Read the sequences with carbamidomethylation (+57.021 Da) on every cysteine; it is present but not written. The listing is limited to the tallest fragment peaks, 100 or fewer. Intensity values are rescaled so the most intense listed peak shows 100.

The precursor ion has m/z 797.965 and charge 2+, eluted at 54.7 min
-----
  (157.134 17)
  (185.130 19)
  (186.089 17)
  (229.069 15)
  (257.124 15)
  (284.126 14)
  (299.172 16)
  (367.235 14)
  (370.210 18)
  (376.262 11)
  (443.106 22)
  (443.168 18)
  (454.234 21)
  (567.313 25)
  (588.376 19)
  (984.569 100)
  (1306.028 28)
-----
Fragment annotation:
  984.569 y10
  567.313 internal PGEIGI
  454.234 internal PGEIG
  588.376 y6
  185.130 b2
  370.210 b5
  157.134 a2
  186.089 internal GGA
  299.172 b4
  284.126 internal PGE
Peptide: ALGGALQPGEIGIVTAK
Chance of being right: 0.90
Modified residues: none
Calculated monoisotopic mass: 1593.9090 Da
Cleavages seen: 5 of 16
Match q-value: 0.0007
Neutral mass: 1593.915 Da
Order not shown by the fragments: A1-L2, L6-Q7, P8-I11, G12-K17

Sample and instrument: Digestion enzyme: trypsin. The instrument was Q Exactive.